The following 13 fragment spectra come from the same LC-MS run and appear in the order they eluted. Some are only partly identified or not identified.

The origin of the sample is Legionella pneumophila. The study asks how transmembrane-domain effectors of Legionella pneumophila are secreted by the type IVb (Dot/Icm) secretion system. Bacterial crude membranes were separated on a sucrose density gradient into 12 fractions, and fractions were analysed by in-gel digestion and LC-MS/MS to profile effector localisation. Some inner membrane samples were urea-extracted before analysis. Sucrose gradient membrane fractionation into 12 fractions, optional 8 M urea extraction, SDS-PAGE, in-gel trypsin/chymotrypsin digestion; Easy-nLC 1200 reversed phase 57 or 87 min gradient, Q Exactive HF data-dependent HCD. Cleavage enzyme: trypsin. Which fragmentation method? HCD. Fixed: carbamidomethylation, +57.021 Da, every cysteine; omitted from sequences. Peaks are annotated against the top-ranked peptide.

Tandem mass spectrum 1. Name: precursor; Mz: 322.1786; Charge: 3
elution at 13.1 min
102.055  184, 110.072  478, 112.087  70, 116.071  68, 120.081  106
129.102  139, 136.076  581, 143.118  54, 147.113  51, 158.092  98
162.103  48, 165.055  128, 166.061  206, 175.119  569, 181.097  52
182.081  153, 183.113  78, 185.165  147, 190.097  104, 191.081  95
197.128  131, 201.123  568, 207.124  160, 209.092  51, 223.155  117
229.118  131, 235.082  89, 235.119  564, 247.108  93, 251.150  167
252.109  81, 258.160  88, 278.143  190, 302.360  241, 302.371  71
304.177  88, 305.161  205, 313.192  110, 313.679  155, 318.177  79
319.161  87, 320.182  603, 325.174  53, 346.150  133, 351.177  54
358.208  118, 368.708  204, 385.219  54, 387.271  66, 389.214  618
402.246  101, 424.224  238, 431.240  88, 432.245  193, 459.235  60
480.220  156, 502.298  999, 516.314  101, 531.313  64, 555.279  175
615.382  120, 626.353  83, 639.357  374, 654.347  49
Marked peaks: 175.119 [y(1)], 318.177 [y(2)], 389.214 [y(3)], 502.298 [y(4)], 639.357 [y(5)], 320.182 [y(5) 2+], 368.708 [y(6) 2+], 229.118 [b(2)], 158.092 [y(1)-NH3], 424.224 [y(7)-H2O 2+], 201.123 [a(2)], 207.124 [internal-PH-CO], 223.155 [internal-HL-CO], 235.119 [internal-PH], 251.150 [internal-HL], 102.055 [imm E], 110.072 [imm H], 112.087 [imm R-NH3]
Potential peptides: {"VEPHLAE(me)R": "90%"}

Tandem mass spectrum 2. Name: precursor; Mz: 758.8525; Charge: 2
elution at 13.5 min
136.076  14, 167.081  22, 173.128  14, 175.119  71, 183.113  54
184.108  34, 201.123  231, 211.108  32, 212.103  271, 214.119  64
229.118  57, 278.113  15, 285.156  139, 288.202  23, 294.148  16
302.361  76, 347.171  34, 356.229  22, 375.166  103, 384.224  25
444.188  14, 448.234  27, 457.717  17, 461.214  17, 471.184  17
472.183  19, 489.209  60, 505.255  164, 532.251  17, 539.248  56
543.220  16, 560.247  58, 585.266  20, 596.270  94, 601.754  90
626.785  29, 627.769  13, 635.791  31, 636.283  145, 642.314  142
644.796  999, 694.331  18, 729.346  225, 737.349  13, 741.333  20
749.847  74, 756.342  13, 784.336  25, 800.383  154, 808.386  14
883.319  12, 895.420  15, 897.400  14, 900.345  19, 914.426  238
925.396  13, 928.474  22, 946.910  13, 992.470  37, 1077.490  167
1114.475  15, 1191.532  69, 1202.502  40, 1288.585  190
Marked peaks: 175.119 [y(1)], 288.202 [y(2)], 448.234 [y(3)], 505.255 [y(4)], 642.314 [y(5)], 729.346 [y(6)], 800.383 [y(7)], 914.426 [y(8)], 457.717 [y(8) 2+], 1077.490 [y(9)], 539.248 [y(9) 2+], 1191.532 [y(10)], 596.270 [y(10) 2+], 1288.585 [y(11)], 644.796 [y(11) 2+], 694.331 [y(12) 2+], 229.118 [b(2)], 897.400 [y(8)-NH3], 635.791 [y(11)-H2O 2+], 636.283 [y(11)-NH3 2+], 211.108 [b(2)-H2O], 585.266 [b(5)-H2O], 201.123 [a(2)], 749.847 [precursor-H2O 2+], 184.108 [internal-PN-CO], 212.103 [internal-PN], 278.113 [internal-NY], 375.166 [internal-PNY], 489.209 [internal-PNYN], 560.247 [internal-PNYNA], 136.076 [imm Y]
Potential peptides: {"EVPNYNASHGCIR": "99%"}

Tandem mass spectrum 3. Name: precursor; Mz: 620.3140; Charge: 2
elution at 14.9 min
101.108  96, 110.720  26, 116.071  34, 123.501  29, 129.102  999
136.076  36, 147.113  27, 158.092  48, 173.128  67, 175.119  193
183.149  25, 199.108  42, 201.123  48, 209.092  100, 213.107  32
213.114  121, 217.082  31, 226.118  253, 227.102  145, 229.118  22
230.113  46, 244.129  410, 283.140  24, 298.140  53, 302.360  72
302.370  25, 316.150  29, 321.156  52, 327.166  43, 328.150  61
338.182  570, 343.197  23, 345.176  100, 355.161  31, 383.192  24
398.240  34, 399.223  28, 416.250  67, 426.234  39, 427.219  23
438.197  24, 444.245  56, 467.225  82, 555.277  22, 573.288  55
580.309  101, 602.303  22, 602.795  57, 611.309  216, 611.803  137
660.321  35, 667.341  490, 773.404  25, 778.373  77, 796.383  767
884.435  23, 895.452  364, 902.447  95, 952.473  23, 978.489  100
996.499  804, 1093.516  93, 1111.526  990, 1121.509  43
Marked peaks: 175.119 [y(1)], 338.182 [y(2)], 467.225 [y(3)], 580.309 [y(4)], 667.341 [y(5)], 796.383 [y(6)], 895.452 [y(7)], 996.499 [y(8)], 1111.526 [y(9)], 244.129 [b(2)], 345.176 [b(3)], 444.245 [b(4)], 573.288 [b(5)], 660.321 [b(6)], 773.404 [b(7)], 902.447 [b(8)], 158.092 [y(1)-NH3], 321.156 [y(2)-NH3], 778.373 [y(6)-H2O], 978.489 [y(8)-H2O], 1093.516 [y(9)-H2O], 226.118 [b(2)-H2O], 227.102 [b(2)-NH3], 327.166 [b(3)-H2O], 328.150 [b(3)-NH3], 426.234 [b(4)-H2O], 427.219 [b(4)-NH3], 555.277 [b(5)-H2O], 884.435 [b(8)-H2O], 101.108 [a(1)], 416.250 [a(4)], 611.309 [precursor-H2O 2+], 611.803 [precursor-NH3 2+], 173.128 [internal-TV-CO], 201.123 [internal-TV], 217.082 [internal-DT], 229.118 [internal-VE], 298.140 [internal-DTV-H2O], 316.150 [internal-DTV], 136.076 [imm Y]
Potential peptides: {"KDTVESIEYR": "50%", "KDTVESLEYR": "50%"}
These differ only by I and L, which have the same mass.

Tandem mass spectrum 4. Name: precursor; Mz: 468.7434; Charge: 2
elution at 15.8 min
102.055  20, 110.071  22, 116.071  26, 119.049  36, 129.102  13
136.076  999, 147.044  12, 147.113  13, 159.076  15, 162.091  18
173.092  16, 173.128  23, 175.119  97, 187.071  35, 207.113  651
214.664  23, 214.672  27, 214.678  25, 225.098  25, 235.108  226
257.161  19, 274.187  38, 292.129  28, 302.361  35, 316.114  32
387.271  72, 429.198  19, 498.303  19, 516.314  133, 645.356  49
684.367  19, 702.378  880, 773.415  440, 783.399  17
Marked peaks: 175.119 [y(1)], 274.187 [y(2)], 387.271 [y(3)], 516.314 [y(4)], 645.356 [y(5)], 702.378 [y(6)], 773.415 [y(7)], 235.108 [b(2)], 292.129 [b(3)], 257.161 [y(2)-NH3], 498.303 [y(4)-H2O], 684.367 [y(6)-H2O], 207.113 [a(2)], 159.076 [internal-GE-CO], 187.071 [internal-GE], 316.114 [internal-GEQ(deam)], 429.198 [internal-GEQ(deam)I], 102.055 [imm E], 136.076 [imm Y]
Potential peptides: {"YAGEQ(deam)IVR": "99%"}

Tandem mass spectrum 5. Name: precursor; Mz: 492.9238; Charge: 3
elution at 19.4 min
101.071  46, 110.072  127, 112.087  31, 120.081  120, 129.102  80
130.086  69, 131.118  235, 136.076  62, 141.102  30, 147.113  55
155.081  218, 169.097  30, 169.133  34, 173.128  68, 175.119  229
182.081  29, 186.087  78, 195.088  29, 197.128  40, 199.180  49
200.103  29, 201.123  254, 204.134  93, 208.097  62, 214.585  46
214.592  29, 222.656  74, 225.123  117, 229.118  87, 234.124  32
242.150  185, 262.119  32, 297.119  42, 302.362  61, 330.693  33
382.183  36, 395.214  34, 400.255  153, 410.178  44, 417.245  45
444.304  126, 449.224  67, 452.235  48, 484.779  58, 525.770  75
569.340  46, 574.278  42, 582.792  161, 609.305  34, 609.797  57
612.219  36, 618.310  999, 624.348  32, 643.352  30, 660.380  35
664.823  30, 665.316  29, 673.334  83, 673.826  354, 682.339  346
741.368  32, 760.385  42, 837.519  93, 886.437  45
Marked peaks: 175.119 [y(1)], 444.304 [y(3)], 222.656 [y(3) 2+], 660.380 [y(5)], 330.693 [y(5) 2+], 395.214 [y(6) 2+], 452.235 [y(7) 2+], 525.770 [y(8) 2+], 582.792 [y(9) 2+], 618.310 [y(10) 2+], 682.339 [y(11) 2+], 242.150 [b(2)], 643.352 [y(5)-NH3], 886.437 [y(7)-NH3], 574.278 [y(9)-NH3 2+], 609.305 [y(10)-H2O 2+], 609.797 [y(10)-NH3 2+], 673.334 [y(11)-H2O 2+], 673.826 [y(11)-NH3 2+], 225.123 [b(2)-NH3], 186.087 [internal-AN], 200.103 [internal-QA], 201.123 [internal-DL-CO], 229.118 [internal-DL], 234.124 [internal-NF-CO], 262.119 [internal-NF], 101.071 [imm Q], 112.087 [imm R-NH3], 120.081 [imm F]
Potential peptides: {"IQANFNETDLRR": "99%"}

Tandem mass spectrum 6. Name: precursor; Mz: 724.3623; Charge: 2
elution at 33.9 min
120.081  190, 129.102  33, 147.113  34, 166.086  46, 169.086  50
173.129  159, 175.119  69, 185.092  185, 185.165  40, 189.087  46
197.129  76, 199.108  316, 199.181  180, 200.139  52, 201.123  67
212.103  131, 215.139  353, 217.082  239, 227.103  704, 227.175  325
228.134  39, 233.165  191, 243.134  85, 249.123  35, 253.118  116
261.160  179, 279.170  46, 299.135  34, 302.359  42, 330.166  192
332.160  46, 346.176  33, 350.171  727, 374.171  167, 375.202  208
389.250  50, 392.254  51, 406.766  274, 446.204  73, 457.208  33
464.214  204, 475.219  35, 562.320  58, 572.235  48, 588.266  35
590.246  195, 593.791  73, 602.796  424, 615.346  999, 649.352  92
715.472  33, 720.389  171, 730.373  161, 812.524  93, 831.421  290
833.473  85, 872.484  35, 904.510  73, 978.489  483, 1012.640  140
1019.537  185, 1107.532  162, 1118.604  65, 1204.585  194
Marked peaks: 175.119 [y(1)], 389.250 [y(3)], 615.346 [y(5)], 730.373 [y(6)], 831.421 [y(7)], 978.489 [y(8)], 1107.532 [y(9)], 1204.585 [y(10)], 602.796 [y(10) 2+], 243.134 [b(2)], 593.791 [y(10)-H2O 2+], 215.139 [a(2)], 374.171 [internal-PEF], 475.219 [internal-PEFT], 590.246 [internal-PEFTD], 120.081 [imm F]
Potential peptides: {"ELPEFTDPETLR via the M+1 peak": "99%"}

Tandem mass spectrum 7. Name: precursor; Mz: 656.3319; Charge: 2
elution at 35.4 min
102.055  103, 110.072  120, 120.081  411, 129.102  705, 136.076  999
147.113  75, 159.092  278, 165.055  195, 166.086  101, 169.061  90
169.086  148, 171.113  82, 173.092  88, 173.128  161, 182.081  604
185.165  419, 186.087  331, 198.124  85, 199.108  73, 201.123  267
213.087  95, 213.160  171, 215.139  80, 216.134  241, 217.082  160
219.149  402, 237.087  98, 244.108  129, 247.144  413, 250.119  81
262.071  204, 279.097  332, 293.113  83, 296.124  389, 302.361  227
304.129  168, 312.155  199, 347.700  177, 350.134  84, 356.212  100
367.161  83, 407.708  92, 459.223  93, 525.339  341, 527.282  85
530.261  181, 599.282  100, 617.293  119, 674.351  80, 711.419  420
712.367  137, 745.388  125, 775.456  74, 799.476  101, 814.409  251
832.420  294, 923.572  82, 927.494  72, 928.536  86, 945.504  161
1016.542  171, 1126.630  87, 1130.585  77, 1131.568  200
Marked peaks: 182.081 [y(1)], 296.124 [y(2)], 367.161 [y(3)], 216.134 [b(2)], 527.282 [b(5)], 674.351 [b(6)], 745.388 [b(7)], 832.420 [b(8)], 945.504 [b(9)], 1016.542 [b(10)], 1130.585 [b(11)], 279.097 [y(2)-NH3], 350.134 [y(3)-NH3], 198.124 [b(2)-H2O], 199.108 [b(2)-NH3], 814.409 [b(8)-H2O], 407.708 [b(8)-H2O 2+], 927.494 [b(9)-H2O], 312.155 [internal-PDV], 459.223 [internal-PDVF], 530.261 [internal-PDVFA], 617.293 [internal-PDVFAS], 120.081 [imm F], 136.076 [imm Y]
Potential peptides: {"SKPDVFASIANY": "98%"}

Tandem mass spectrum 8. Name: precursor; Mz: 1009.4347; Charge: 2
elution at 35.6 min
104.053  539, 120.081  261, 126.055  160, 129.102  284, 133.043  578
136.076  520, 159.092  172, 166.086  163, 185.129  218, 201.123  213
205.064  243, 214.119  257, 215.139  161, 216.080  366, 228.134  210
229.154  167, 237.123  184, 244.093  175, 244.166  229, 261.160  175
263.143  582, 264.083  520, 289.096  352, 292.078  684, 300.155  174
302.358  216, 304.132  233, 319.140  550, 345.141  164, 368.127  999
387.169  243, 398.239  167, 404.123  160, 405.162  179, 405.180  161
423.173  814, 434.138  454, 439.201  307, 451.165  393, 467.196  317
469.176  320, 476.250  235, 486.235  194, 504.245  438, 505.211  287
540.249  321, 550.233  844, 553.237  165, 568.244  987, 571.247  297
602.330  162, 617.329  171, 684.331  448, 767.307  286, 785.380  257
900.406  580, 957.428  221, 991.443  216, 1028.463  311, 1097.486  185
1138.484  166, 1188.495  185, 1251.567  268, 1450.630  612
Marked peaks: 263.143 [y(2)], 423.173 [y(3)], 767.307 [y(7)], 1450.630 [y(14)], 368.127 [b(3)], 467.196 [b(4)], 568.244 [b(5)], 1138.484 [b(11)], 1251.567 [b(12)], 405.162 [y(3)-H2O], 304.132 [b(3)-CH4SO], 504.245 [b(5)-CH4SO], 550.233 [b(5)-H2O], 439.201 [a(4)], 540.249 [a(5)], 244.093 [internal-DGA], 289.096 [internal-GAC], 345.141 [internal-TDGA], 404.123 [internal-DGAC], 405.180 [internal-GM(ox)VT], 571.247 [internal-PGNSSQ], 104.053 [imm M], 133.043 [imm C(cam)], 136.076 [imm Y]
Potential peptides: {"YGM(ox)VTPGNSSQITDGACML": "90%"}

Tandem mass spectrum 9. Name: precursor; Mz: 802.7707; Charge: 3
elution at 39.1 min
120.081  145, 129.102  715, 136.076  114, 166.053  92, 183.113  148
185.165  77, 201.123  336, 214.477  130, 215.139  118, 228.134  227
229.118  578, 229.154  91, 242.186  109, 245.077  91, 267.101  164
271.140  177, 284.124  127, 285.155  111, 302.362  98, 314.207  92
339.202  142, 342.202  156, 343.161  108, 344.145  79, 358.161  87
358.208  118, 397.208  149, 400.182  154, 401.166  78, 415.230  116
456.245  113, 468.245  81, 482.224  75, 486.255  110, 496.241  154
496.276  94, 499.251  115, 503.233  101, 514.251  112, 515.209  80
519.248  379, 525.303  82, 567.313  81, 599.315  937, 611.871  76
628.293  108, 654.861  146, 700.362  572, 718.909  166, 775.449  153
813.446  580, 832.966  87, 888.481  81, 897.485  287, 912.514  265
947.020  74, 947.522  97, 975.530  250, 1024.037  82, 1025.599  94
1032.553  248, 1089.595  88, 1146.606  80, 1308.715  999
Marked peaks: 358.208 [y(3)], 415.230 [y(4)], 599.315 [y(6)], 700.362 [y(7)], 813.446 [y(8)], 912.514 [y(9)], 1025.599 [y(10)], 1308.715 [y(13)], 654.861 [y(13) 2+], 718.909 [y(14) 2+], 775.449 [y(15) 2+], 832.966 [y(16) 2+], 897.485 [y(17) 2+], 947.020 [y(18) 2+], 975.530 [y(19) 2+], 1032.553 [y(20) 2+], 1146.606 [y(22) 2+], 229.118 [b(2)], 342.202 [b(3)], 456.245 [b(4)], 129.102 [y(1)-H2O], 888.481 [y(17)-H2O 2+], 1024.037 [y(20)-NH3 2+], 496.241 [b(5)-NH3], 201.123 [a(2)], 314.207 [a(3)], 215.139 [internal-IT], 228.134 [internal-IN], 242.186 [internal-LK], 245.077 [internal-ED], 271.140 [internal-NGV], 284.124 [internal-PGE], 285.155 [internal-ING], 343.161 [internal-DIN], 344.145 [internal-VED], 358.161 [internal-EDL], 397.208 [internal-PGEL], 400.182 [internal-DING], 401.166 [internal-GVED], 486.255 [internal-EDLK], 496.276 [internal-PGELV], 947.522 [y(18) 2+ isotope]
Potential peptides: {"LDINGVEDLKPGELVITPSGPNK via the M+1 peak": "99%"}

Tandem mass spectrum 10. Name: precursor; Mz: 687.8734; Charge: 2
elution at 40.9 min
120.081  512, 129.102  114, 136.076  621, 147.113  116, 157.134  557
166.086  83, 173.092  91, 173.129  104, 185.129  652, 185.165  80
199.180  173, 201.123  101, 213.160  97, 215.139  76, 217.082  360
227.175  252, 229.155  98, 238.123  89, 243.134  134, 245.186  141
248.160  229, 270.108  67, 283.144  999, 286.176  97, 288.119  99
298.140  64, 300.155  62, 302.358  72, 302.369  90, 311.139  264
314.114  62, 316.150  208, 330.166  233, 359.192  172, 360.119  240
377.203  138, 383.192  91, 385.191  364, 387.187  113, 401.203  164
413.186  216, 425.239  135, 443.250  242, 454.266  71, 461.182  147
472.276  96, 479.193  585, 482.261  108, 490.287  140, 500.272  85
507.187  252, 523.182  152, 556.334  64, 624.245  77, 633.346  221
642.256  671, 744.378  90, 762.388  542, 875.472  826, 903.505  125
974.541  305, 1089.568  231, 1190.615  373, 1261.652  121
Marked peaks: 147.113 [y(1)], 248.160 [y(2)], 377.203 [y(3)], 490.287 [y(4)], 633.346 [y(5)], 762.388 [y(6)], 875.472 [y(7)], 974.541 [y(8)], 1089.568 [y(9)], 1190.615 [y(10)], 1261.652 [y(11)], 185.129 [b(2)], 286.176 [b(3)], 401.203 [b(4)], 500.272 [b(5)], 129.102 [y(1)-H2O], 359.192 [y(3)-H2O], 472.276 [y(4)-H2O], 744.378 [y(6)-H2O], 383.192 [b(4)-H2O], 482.261 [b(5)-H2O], 157.134 [a(2)], 270.108 [internal-ATD-H2O], 288.119 [internal-ATD], 298.140 [internal-TDV-H2O], 316.150 [internal-TDV], 387.187 [internal-ATDV]
Potential peptides: {"LATDVIEE(me)LETK": "85%"}

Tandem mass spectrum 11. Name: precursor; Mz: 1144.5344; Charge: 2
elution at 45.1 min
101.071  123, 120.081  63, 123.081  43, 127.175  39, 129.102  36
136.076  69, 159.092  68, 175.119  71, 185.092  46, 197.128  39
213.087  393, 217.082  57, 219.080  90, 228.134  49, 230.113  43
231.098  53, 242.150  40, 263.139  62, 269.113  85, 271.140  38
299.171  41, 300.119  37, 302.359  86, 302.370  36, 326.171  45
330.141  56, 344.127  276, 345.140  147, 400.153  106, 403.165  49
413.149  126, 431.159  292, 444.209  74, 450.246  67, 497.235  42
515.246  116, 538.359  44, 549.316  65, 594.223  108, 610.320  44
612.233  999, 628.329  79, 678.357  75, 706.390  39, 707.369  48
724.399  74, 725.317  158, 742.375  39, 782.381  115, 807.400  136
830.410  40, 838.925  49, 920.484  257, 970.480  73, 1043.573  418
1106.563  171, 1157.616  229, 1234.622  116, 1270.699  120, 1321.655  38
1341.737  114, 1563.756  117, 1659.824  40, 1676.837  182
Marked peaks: 269.113 [y(2)], 400.153 [y(3)], 612.233 [y(5)], 725.317 [y(6)], 450.246 [b(5)], 549.316 [b(6)], 678.357 [b(7)], 807.400 [b(8)], 920.484 [b(9)], 1106.563 [b(10)], 1234.622 [b(11)], 1321.655 [b(12)], 1563.756 [b(14)], 782.381 [b(14) 2+], 1676.837 [b(15)], 838.925 [b(15) 2+], 594.223 [y(5)-H2O], 1659.824 [b(15)-NH3], 830.410 [b(15)-NH3 2+], 185.092 [internal-PD-CO], 213.087 [internal-PD], 219.080 [internal-MS], 242.150 [internal-QL], 326.171 [internal-LPD], 330.141 [internal-QSN], 344.127 [internal-PDM], 431.159 [internal-PDMS], 101.071 [imm Q], 136.076 [imm Y], 159.092 [imm W]
Potential peptides: {"AAGIHVEELWQSNQLPDMSY": "99%"}

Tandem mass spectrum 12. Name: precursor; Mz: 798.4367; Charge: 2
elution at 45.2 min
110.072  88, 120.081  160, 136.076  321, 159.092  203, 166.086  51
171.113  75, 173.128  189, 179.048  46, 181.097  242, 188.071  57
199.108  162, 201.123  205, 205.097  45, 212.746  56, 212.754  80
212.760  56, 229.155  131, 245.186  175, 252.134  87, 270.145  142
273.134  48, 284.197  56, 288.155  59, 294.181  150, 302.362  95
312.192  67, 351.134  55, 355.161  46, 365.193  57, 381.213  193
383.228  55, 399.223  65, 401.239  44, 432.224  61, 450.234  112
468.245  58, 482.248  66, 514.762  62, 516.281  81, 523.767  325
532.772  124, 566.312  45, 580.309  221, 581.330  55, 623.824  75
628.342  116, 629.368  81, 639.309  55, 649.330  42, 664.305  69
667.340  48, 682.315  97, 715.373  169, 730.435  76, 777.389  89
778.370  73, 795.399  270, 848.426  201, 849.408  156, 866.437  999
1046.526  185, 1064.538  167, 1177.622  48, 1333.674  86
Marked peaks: 245.186 [y(2)], 730.435 [y(7)], 365.193 [b(3)], 682.315 [b(6)], 795.399 [b(7)], 866.437 [b(8)], 482.248 [b(9) 2+], 1064.538 [b(10)], 532.772 [b(10) 2+], 1177.622 [b(11)], 401.239 [y(4)-H2O], 664.305 [b(6)-H2O], 777.389 [b(7)-H2O], 778.370 [b(7)-NH3], 848.426 [b(8)-H2O], 849.408 [b(8)-NH3], 1046.526 [b(10)-H2O], 523.767 [b(10)-H2O 2+], 580.309 [b(11)-H2O 2+], 623.824 [b(12)-H2O 2+], 1333.674 [b(13)-H2O], 667.340 [b(13)-H2O 2+], 171.113 [internal-PT-CO], 173.128 [internal-LS-CO], 181.097 [internal-PT-H2O], 199.108 [internal-PT], 201.123 [internal-LS], 252.134 [internal-APT-H2O], 270.145 [internal-APT], 288.155 [internal-LSS], 294.181 [internal-PTL-H2O], 312.192 [internal-PTL], 383.228 [internal-IAPT], 399.223 [internal-PTLS], 110.072 [imm H]
Potential peptides: {"QVHTTDIAPTLSSLL": "99%"}

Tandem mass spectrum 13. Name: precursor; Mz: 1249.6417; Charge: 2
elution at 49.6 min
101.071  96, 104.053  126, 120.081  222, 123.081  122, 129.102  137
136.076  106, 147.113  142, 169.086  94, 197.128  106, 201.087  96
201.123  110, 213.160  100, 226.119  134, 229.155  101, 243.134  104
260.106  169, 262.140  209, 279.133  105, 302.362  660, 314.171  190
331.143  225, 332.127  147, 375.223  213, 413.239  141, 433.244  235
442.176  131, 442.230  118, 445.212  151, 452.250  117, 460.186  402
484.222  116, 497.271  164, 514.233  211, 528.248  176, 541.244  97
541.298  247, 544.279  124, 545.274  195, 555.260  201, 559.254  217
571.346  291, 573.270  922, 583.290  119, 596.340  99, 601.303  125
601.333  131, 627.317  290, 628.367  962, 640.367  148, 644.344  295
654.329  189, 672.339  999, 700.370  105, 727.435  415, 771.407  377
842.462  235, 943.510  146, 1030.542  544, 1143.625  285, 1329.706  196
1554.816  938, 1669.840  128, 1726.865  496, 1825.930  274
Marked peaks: 147.113 [y(1)], 262.140 [y(2)], 375.223 [y(3)], 571.346 [y(5)], 628.367 [y(6)], 727.435 [y(7)], 842.462 [y(8)], 943.510 [y(9)], 1030.542 [y(10)], 1143.625 [y(11)], 1329.706 [y(12)], 1554.816 [y(14)], 1669.840 [y(15)], 1726.865 [y(16)], 1825.930 [y(17)], 260.106 [b(3)], 331.143 [b(4)], 460.186 [b(5)], 573.270 [b(6)], 672.339 [b(7)], 771.407 [b(8)], 129.102 [y(1)-H2O], 442.176 [b(5)-H2O], 555.260 [b(6)-H2O], 654.329 [b(7)-H2O], 101.071 [a(2)], 545.274 [a(6)], 644.344 [a(7)], 197.128 [internal-PV], 201.087 [internal-AE], 201.123 [internal-LS], 213.160 [internal-LV], 226.119 [internal-PQ], 243.134 [internal-EL], 314.171 [internal-AEL], 332.127 [internal-MAE], 413.239 [internal-AELV], 445.212 [internal-MAEL], 104.053 [imm M]
Potential peptides: {"GAMAELVVGDPQWLSTDVGPVIDK via the M+1 peak": "99%"}